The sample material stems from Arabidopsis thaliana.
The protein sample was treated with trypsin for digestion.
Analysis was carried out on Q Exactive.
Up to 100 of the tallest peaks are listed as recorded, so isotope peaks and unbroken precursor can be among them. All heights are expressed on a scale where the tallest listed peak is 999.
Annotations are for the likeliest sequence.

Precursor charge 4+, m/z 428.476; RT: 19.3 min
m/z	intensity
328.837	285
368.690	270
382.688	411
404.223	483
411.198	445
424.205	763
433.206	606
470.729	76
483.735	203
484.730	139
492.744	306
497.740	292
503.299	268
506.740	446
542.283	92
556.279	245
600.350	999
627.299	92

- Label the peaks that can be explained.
  404.223: y3, 503.299: y4, 600.350: y5, 627.299: b5, 382.688: b6 2+, 433.206: b7 2+, 506.740: b8 2+, 556.279: b9 2+, 424.205: b3-NH3, 497.740: b8-H2O 2+

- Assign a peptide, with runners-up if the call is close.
  HFRGEHTFVPVTQR 99%

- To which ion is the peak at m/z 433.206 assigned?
  mz=433.206; ion=b7 2+; description=the first 7 residues (HFRGEHT), charge 2+

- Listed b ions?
  b5, b6, b7, b8 and b9.

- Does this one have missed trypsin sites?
  1, C-terminal to R3.

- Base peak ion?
  You are looking at y5 at m/z 600.350, which corresponds to the last 5 residues (PVTQR), charge 1+.